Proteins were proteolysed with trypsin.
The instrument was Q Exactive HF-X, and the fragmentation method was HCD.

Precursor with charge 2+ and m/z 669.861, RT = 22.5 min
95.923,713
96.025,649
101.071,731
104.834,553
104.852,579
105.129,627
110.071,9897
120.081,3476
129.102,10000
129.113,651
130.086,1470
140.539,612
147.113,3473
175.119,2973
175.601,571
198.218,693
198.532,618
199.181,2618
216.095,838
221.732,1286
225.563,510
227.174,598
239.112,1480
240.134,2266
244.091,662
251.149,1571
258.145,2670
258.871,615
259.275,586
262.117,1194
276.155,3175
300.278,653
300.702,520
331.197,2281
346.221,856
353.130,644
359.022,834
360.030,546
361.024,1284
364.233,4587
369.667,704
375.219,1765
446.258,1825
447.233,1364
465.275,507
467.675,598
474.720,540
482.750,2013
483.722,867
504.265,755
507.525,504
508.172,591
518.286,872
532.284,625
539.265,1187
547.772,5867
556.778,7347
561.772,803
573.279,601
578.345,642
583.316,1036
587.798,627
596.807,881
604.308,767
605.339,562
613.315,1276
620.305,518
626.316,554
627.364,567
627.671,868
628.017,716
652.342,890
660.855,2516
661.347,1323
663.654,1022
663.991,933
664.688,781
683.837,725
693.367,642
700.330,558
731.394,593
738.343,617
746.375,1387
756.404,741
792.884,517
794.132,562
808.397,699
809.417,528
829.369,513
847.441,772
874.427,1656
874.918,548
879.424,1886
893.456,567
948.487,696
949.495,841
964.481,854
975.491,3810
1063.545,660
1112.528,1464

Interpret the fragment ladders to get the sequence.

Precursor m/z 669.861 at 2+ works out to 1337.707 Da neutral mass.

The y ladder begins at 19.018 (water plus a proton) and is read from the C-terminus:
y1 147.113: +128.095 = K
y2 276.155: +129.042 = E
y3 375.219: +99.064 = V
y4 446.258: +71.039 = A
y5 583.316: +137.058 = H
y6 746.375: +163.059 = Y
y7 874.427: +128.052 = Q
y8 975.491: +101.064 = T
Remainder from the last y ion to MH+: 363.22 = a stretch of undetermined residues

b ladder (N-terminus first), start = proton (1.007):
b2 227.174: +226.167 = possibly L/I + L/I
b3 364.233: +137.059 = H
b4 465.275: +101.042 = T
b6 756.404: +291.129 = a gap, perhaps Q + Y
b7 893.456: +137.052 = H
b8 964.481: +71.025 = A
b9 1063.545: +99.064 = V
From the last b ion to the whole peptide (MH+ - H2O): 257.16 = a gap, perhaps R + T

That gives [226.167]HTQYHAVEK; these steps do not settle the rest.

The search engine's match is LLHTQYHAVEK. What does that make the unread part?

226.167: LL, 226.168 by calculation
The whole peptide comes to 1337.709 Da, against 1337.707 measured.

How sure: 99%
Marked peaks:
mz,ion
147.11,y1
276.16,y2
375.22,y3
446.26,y4
583.32,y5
746.38,y6
874.43,y7
975.49,y8
1112.53,y9
556.78,y9++
613.32,y10++
227.17,b2
364.23,b3
465.28,b4
756.40,b6
893.46,b7
447.23,b7++
964.48,b8
482.75,b8++
1063.55,b9
532.28,b9++
596.81,b10++
129.10,y1-H2O
130.09,y1-NH3
258.15,y2-H2O
547.77,y9-H2O++
604.31,y10-H2O++
346.22,b3-H2O
587.80,b10-H2O++
199.18,a2
660.86,prec-H2O++
661.35,prec-NH3++
239.11,int HT
251.15,int LH
101.07,immonium Q
110.07,immonium H